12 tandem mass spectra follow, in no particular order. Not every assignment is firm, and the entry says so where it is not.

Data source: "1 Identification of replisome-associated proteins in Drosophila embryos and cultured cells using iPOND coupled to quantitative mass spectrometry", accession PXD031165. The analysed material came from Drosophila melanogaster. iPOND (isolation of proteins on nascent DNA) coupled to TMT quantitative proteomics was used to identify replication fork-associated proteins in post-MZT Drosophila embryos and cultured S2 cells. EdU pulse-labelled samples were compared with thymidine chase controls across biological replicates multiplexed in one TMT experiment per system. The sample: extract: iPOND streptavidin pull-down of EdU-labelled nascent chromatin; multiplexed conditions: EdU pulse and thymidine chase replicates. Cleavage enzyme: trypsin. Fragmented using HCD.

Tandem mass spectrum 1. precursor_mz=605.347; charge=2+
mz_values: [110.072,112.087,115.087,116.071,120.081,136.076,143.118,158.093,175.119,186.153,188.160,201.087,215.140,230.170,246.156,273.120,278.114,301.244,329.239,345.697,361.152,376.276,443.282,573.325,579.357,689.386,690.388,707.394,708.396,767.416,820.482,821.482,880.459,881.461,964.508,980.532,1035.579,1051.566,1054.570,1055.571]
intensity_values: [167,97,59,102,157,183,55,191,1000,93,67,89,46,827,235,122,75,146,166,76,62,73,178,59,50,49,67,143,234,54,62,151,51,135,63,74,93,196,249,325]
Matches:
- [TMT6plex]-VNYTLVDR isolated at M+1, 98%
Elemental formula: C51[13C]4H90N13[15N]O16
Peak labels: 112.087 R-NH3 immonium | 136.076 Y immonium | 158.093 y1-NH3+ | 175.119 y1+ | 230.170 intact tag | 273.120 y2-NH3+ | 301.244 a1+ | 329.239 b1+ | 443.282 b2+ | 689.386 b4-H2O+ | 690.388 b4-H2O+ 13C | 707.394 b4+ | 708.396 b4+ 13C | 820.482 b5+ | 821.482 b5+ 13C | 880.459 y7+ | 881.461 y7+ 13C

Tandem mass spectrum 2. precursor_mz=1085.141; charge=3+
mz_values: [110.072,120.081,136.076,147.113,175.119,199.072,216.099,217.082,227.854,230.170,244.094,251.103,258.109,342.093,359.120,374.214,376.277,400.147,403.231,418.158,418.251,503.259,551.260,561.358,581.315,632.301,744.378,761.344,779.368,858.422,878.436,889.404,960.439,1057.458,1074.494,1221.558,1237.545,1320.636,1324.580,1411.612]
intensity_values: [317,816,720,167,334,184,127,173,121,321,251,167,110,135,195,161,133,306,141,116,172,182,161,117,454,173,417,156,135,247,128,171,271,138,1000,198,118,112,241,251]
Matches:
- [TMT6plex]-STYYNTDFVDQDYSSYNAQEEEQAR isolated at M+1, 98%
Elemental formula: C137[13C]4H199N34[15N]O54
Peak labels: 120.081 F immonium | 136.076 Y immonium | 175.119 y1+ | 199.072 internal TD-H2O | 216.099 internal NT | 217.082 internal TD | 230.170 intact tag | 244.094 internal DQ | 251.103 internal YS | 258.109 internal QE | 359.120 internal DQD | 374.214 y3+ | 418.251 b2+ | 503.259 y4+ | 581.315 b3+ | 632.301 y5+ | 744.378 b4+ | 761.344 y6+ | 858.422 b5+ | 889.404 y7+ | 960.439 y8+ | 1074.494 b7+ | 1221.558 b8+ | 1237.545 y10+ | 1320.636 b9+ | 1324.580 y11+ | 1411.612 y12+

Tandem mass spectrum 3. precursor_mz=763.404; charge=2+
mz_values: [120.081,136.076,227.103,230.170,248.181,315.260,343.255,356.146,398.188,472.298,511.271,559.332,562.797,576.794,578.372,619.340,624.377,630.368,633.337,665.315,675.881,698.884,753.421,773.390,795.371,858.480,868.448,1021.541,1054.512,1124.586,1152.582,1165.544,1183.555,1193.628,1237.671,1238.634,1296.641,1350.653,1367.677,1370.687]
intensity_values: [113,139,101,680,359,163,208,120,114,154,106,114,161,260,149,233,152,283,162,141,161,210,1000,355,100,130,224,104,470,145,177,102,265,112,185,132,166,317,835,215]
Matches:
- [TMT6plex]-LEGEDLIMIIE + a sodium ion in place of a proton (+21.982 Da) (site open), 90%
Peak labels: 230.170 intact tag | 315.260 a1+ | 343.255 b1+ | 472.298 b2+ | 795.371 b5+ | 868.448 y7+ | 1021.541 b7+ | 1054.512 y9+ | 1124.586 a8+ | 1152.582 b8+ | 1165.544 y10-H2O+ | 1183.555 y10+

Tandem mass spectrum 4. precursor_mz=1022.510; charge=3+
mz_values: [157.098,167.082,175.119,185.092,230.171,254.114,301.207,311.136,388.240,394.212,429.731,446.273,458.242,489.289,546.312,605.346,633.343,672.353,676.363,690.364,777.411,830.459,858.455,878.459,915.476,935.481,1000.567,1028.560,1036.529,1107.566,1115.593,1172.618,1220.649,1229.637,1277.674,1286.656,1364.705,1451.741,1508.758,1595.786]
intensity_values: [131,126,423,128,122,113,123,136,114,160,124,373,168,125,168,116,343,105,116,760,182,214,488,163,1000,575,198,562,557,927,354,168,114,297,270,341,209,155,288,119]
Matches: none found

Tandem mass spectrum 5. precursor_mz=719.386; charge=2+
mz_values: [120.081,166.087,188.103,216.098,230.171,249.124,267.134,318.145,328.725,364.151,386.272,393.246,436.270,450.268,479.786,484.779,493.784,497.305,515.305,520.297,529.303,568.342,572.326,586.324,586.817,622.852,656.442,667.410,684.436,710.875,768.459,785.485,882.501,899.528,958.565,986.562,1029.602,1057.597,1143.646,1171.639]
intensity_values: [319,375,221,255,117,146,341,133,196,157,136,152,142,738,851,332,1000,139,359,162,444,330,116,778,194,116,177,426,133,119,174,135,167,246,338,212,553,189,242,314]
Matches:
- [TMT6plex]-RQAVTNSANTF, 99%
Elemental formula: C58[13C]4H101N18[15N]O20
Peak labels: 120.081 F immonium | 166.087 y1+ | 188.103 internal TN-CO | 216.098 internal TN | 230.171 intact tag | 249.124 y2-H2O+ | 267.134 y2+ | 364.151 y3-NH3+ | 386.272 b1+ | 393.246 b5++ | 450.268 b6++ | 484.779 b7-H2O++ | 493.784 b7++ | 497.305 b2-NH3+ | 520.297 b8-H2O++ | 529.303 b8++ | 568.342 b3-NH3+ | 586.324 b9++ | 656.442 a4+ | 667.410 b4-NH3+ | 684.436 b4+ | 710.875 precursor-NH3++ | 768.459 b5-NH3+ | 785.485 b5+ | 882.501 b6-NH3+ | 899.528 b6+ | 958.565 a7+ | 986.562 b7+ | 1029.602 a8+ | 1057.597 b8+ | 1143.646 a9+ | 1171.639 b9+

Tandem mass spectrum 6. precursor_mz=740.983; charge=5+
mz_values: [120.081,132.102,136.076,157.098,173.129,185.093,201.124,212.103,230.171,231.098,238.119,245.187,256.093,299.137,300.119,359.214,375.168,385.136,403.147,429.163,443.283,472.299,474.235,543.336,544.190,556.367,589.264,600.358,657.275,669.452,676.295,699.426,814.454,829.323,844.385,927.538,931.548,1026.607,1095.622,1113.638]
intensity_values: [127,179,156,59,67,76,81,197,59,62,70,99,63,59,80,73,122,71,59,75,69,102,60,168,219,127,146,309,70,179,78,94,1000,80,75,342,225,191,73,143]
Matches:
- [TMT6plex]-ELAGVDLVSPNYVDPASITLPSDEDLGDTEIII isolated at M+1, 65%
- [TMT6plex]-ELAGVDLVSPN[Deamidated]YVDPASITLPSDEDLGDTEIII, 25%
The 1 Da shift has two readings: isotope or deamidation.
Peak labels under the best match: 132.102 y1+ | 136.076 Y immonium | 157.098 internal GV | 173.129 internal SI-CO | 185.093 internal SP | 201.124 internal SI | 212.103 internal PN | 230.171 intact tag | 231.098 internal TE | 245.187 y2+ | 299.137 internal SPN | 300.119 internal PSD | 359.214 b1+ | 375.168 internal PNY | 403.147 internal GDTE | 429.163 internal PSDE | 472.299 b2+ | 474.235 internal PNYV | 543.336 b3+ | 544.190 internal PSDED | 589.264 internal PNYVD | 600.358 b4+ | 657.275 internal PSDEDL | 699.426 b5+ | 814.454 b6+ | 927.538 b7+ | 1026.607 b8+ | 1095.622 b9-H2O+ | 1113.638 b9+

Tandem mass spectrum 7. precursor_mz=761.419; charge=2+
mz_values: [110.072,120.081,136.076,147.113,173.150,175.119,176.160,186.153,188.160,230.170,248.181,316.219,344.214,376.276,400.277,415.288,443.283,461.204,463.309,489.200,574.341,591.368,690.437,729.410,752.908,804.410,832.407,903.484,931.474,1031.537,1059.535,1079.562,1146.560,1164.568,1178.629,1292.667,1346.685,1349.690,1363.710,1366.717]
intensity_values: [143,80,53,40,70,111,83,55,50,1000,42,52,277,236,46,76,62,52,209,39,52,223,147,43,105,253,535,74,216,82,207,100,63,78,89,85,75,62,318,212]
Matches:
- [TMT6plex]-NVD[Dehydrated]YEVQSK[TMT6plex], 80%
- [TMT6plex]-NVDYE[Dehydrated]VQSK[TMT6plex], 10%
Same sequence; the site is what is uncertain.
Peak labels under the best match: 136.076 Y immonium | 230.170 intact tag | 316.219 a1+ | 344.214 b1+ | 376.276 y1+ | 415.288 a2+ | 443.283 b2+ | 463.309 y2+ | 489.200 internal VD[Dehydrated]YE | 574.341 y3-NH3+ | 591.368 y3+ | 690.437 y4+ | 752.908 precursor-NH3++ | 804.410 a5+ | 832.407 b5+ | 903.484 a6+ | 931.474 b6+ | 1031.537 a7+ | 1059.535 b7+ | 1079.562 y7+ | 1146.560 b8+ | 1178.629 y8+

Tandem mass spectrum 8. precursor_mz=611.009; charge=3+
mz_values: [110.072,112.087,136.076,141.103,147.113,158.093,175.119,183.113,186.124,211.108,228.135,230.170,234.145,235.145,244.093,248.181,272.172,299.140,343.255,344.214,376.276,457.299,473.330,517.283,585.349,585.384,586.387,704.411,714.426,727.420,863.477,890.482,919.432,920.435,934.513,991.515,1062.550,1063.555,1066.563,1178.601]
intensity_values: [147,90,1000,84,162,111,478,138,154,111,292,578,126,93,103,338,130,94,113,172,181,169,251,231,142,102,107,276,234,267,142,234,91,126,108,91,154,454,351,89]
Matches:
- [TMT6plex]-INRIEATGAGTGRER isolated at M+1, 30%
- [TMT6plex]-AGEAEDGTAVINPK[TMT6plex] isolated at M+1, 25%
The evidence is split between these peptides.
Peak labels under the best match: 112.087 R-NH3 immonium | 158.093 y1-NH3+ | 175.119 y1+ | 230.170 intact tag | 343.255 b1+ | 457.299 b2+ | 517.283 y4+

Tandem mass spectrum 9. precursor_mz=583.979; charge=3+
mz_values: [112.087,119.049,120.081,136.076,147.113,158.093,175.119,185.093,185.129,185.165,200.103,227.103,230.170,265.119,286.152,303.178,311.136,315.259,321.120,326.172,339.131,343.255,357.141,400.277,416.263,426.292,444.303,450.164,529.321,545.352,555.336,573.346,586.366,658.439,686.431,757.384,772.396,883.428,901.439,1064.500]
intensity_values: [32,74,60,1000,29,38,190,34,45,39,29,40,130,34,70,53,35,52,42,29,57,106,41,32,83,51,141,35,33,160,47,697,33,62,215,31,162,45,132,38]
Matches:
- [TMT6plex]-ITEIYEGT[Dehydrated]SEIQR, 40%
- [TMT6plex]-ITEIYEGTS[Dehydrated]EIQR, 25%
- [TMT6plex]-ITEIYEGTSE[Dehydrated]IQR, 20%
Same sequence; the site is what is uncertain.
Peak labels under the best match: 112.087 R-NH3 immonium | 136.076 Y immonium | 158.093 y1-NH3+ | 175.119 y1+ | 230.170 intact tag | 286.152 y2-NH3+ | 303.178 y2+ | 315.259 a1+ | 343.255 b1+ | 357.141 internal EGT[Dehydrated]S | 416.263 y3+ | 426.292 b2-H2O+ | 444.303 b2+ | 545.352 a3+ | 555.336 b3-H2O+ | 573.346 b3+ | 658.439 a4+ | 686.431 b4+ | 772.396 y7+ | 883.428 y8-H2O+ | 901.439 y8+ | 1064.500 y9+

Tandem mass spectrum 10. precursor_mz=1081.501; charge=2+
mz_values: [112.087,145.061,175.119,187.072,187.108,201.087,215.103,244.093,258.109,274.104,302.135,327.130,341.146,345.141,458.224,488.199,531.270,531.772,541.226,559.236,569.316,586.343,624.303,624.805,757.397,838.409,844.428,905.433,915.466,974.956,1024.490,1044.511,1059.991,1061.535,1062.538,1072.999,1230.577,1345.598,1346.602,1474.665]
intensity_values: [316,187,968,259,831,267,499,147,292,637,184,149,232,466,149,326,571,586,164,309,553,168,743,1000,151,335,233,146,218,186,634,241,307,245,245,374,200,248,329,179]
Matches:
- DVSGEALQDADEASSTPTGRR, 90%
Elemental formula: C85H140N28O38
Peak labels: 112.087 R-NH3 immonium | 145.061 internal SG | 175.119 y1+ | 187.072 internal GE | 187.108 a2+ | 201.087 internal EA | 215.103 b2+ | 244.093 internal QD | 258.109 internal GEA | 274.104 internal SGE | 302.135 b3+ | 341.146 b4-H2O+ | 345.141 internal SGEA | 488.199 b5+ | 531.270 y10++ | 531.772 y10++ 13C | 541.226 b6-H2O+ | 559.236 b6+ | 569.316 y5-NH3+ | 586.343 y5+ | 624.303 y12++ | 624.805 y12++ 13C | 757.397 y7-NH3+ | 844.428 y8-NH3+ | 915.466 y9-NH3+ | 1044.511 y10-NH3+ | 1061.535 y10+ | 1062.538 y10+ 13C | 1072.999 precursor-NH3++ | 1230.577 y12-NH3+ | 1345.598 y13-NH3+ | 1346.602 y13-NH3+ 13C

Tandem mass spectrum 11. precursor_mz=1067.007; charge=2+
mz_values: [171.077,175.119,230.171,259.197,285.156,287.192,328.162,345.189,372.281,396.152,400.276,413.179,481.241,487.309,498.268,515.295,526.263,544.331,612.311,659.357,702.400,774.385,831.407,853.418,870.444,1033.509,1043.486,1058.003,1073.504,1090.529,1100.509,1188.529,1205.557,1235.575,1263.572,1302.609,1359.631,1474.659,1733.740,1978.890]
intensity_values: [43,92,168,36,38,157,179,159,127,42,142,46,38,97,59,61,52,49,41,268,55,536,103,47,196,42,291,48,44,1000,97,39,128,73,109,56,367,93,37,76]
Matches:
- [TMT6plex]-GLSGDDGPDGYP[Oxidation]GANGLP[Oxidation]GR, 70%
Peak labels: 171.077 internal P[Oxidation]G | 175.119 y1+ | 230.171 intact tag | 259.197 a1+ | 285.156 internal NGL | 287.192 b1+ | 328.162 y3-NH3+ | 345.189 y3+ | 372.281 a2+ | 400.276 b2+ | 413.179 internal P[Oxidation]GANG | 487.309 b3+ | 498.268 y5-NH3+ | 515.295 y5+ | 526.263 internal P[Oxidation]GANGL | 544.331 b4+ | 612.311 y6-NH3+ | 659.357 b5+ | 774.385 b6+ | 831.407 b7+ | 853.418 y9-NH3+ | 870.444 y9+ | 1033.509 y10+ | 1043.486 b9+ | 1058.003 precursor-H2O++ | 1073.504 y11-NH3+ | 1090.529 y11+ | 1100.509 b10+ | 1188.529 y12-NH3+ | 1205.557 y12+ | 1235.575 a11+ | 1263.572 b11+ | 1302.609 y13+ | 1359.631 y14+ | 1474.659 y15+ | 1733.740 y18+

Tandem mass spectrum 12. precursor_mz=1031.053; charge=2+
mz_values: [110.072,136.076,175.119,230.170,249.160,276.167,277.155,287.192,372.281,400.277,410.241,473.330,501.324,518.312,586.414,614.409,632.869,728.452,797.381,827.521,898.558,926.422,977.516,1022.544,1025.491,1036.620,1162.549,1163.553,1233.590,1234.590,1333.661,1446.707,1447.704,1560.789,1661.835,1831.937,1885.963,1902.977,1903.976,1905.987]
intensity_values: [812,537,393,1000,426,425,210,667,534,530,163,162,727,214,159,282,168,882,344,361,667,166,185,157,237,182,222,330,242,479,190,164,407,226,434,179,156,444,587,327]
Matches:
- [TMT6plex]-GITINVAHVEYQTETR isolated at M+1, 99%
Elemental formula: C87[13C]4H147N24[15N]O29
Peak labels: 110.072 H immonium | 136.076 Y immonium | 175.119 y1+ | 230.170 intact tag | 276.167 y2+ | 287.192 b1+ | 372.281 a2+ | 400.277 b2+ | 473.330 a3+ | 501.324 b3+ | 518.312 b8++ | 586.414 a4+ | 614.409 b4+ | 728.452 b5+ | 797.381 y6+ | 827.521 b6+ | 898.558 b7+ | 926.422 y7+ | 1025.491 y8+ | 1162.549 y9+ | 1163.553 y9+ 13C | 1233.590 y10+ | 1234.590 y10+ 13C | 1446.707 y12+ | 1447.704 y12+ 13C